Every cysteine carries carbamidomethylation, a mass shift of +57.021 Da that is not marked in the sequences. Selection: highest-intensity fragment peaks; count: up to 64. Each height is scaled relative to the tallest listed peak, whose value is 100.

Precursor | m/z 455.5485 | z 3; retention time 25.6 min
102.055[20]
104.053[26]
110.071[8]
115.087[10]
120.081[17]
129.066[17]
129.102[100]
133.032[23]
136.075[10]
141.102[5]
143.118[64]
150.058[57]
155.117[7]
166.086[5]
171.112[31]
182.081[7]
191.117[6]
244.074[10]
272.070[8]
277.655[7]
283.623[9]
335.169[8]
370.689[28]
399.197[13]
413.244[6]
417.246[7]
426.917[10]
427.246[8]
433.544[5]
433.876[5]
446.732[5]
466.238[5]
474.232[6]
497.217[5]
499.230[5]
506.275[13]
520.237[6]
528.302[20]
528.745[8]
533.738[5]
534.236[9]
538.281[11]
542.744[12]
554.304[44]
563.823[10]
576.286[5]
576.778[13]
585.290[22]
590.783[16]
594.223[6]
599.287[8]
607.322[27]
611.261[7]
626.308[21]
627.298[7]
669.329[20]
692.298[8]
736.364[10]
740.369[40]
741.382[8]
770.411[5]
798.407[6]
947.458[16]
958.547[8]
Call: ECKPNETRSLM - 0.99
Mods: only the fixed ones
Formula: C54H93N17O20S2
Precursor mass error: +0.9 ppm
Share of listed intensity explained: 24%
Cleavages seen: 6 of 10
Species: Homo sapiens
Precursor neutral mass: 1363.624 Da
Termini: one end was not made by the enzyme
Order not shown by the fragments: E1-C2, P4-N5, R8-L10
Fragment ions: 150.058 (y_1), 506.275 (y_4), 607.322 (y_5), 736.364 (y_6), 947.458 (y_8), 474.232 (y_8^2), 538.281 (y_9^2), 272.070 (b_2-H2O), 497.217 (b_4-H2O), 611.261 (b_5-H2O), 499.230 (b_8-H2O^2), 542.744 (b_9-H2O^2), 599.287 (b_10-H2O^2), 102.055 (a_1), 104.053 (immonium M)

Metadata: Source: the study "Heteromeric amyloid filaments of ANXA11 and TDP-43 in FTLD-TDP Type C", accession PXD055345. Sample organism: Homo sapiens. Recorded for this sample: material: prefrontal cortex, sarkosyl-insoluble filament extract; clinical group: FTLD-TDP type C; extract: sarkosyl-insoluble, chymotrypsin digest; fraction: 1. Protein digestion was performed with chymotrypsin. The fragmentation method was HCD, and the measurements were made on Q Exactive Plus.